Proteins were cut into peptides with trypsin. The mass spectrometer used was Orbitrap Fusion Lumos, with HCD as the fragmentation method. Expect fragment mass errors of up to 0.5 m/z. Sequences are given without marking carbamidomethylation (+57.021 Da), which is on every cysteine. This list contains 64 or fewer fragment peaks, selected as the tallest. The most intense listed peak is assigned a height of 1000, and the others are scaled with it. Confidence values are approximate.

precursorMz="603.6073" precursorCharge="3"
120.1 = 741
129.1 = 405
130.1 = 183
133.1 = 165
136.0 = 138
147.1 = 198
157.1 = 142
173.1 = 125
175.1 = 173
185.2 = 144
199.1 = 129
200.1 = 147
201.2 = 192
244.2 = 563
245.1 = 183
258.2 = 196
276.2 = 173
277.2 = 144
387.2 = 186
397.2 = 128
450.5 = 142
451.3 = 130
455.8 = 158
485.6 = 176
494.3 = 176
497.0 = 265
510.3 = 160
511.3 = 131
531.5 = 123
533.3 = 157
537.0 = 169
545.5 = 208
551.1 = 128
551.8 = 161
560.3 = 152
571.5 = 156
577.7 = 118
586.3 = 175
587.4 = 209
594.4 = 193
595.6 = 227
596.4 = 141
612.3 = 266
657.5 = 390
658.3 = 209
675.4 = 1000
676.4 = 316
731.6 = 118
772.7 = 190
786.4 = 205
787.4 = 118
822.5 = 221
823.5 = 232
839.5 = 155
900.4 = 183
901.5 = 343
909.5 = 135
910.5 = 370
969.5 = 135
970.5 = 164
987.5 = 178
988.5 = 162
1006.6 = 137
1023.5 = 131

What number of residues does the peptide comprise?
Residue count: 15.

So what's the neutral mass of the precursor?
1807.800 Da [(m/z − 1.00728) × 3].

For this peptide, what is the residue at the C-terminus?
Lysine, symbol K.

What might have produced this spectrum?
{"KHEDFENSFAAQEEK": "almost certain, 99%"}

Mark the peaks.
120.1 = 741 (immonium F)
129.1 = 405 (y1-H2O)
130.1 = 183 (none)
133.1 = 165 (none)
136.0 = 138 (none)
147.1 = 198 (y1)
157.1 = 142 (none)
173.1 = 125 (none)
175.1 = 173 (none)
185.2 = 144 (none)
199.1 = 129 (none)
200.1 = 147 (none)
201.2 = 192 (none)
244.2 = 563 (none)
245.1 = 183 (none)
258.2 = 196 (none)
276.2 = 173 (y2)
277.2 = 144 (none)
387.2 = 186 (y3-H2O)
397.2 = 128 (none)
450.5 = 142 (none)
451.3 = 130 (none)
455.8 = 158 (none)
485.6 = 176 (none)
494.3 = 176 (b8++)
497.0 = 265 (none)
510.3 = 160 (b4)
511.3 = 131 (none)
531.5 = 123 (none)
533.3 = 157 (y4)
537.0 = 169 (none)
545.5 = 208 (none)
551.1 = 128 (none)
551.8 = 161 (none)
560.3 = 152 (none)
571.5 = 156 (none)
577.7 = 118 (none)
586.3 = 175 (y5-H2O)
587.4 = 209 (y5-NH3)
594.4 = 193 (none)
595.6 = 227 (none)
596.4 = 141 (none)
612.3 = 266 (none)
657.5 = 390 (b5)
658.3 = 209 (none)
675.4 = 1000 (y6)
676.4 = 316 (y6 iso1)
731.6 = 118 (none)
772.7 = 190 (y13++)
786.4 = 205 (b6)
787.4 = 118 (b6 iso1)
822.5 = 221 (y7)
823.5 = 232 (none)
839.5 = 155 (none)
900.4 = 183 (b7)
901.5 = 343 (none)
909.5 = 135 (y8)
910.5 = 370 (none)
969.5 = 135 (none)
970.5 = 164 (none)
987.5 = 178 (b8)
988.5 = 162 (none)
1006.6 = 137 (none)
1023.5 = 131 (y9)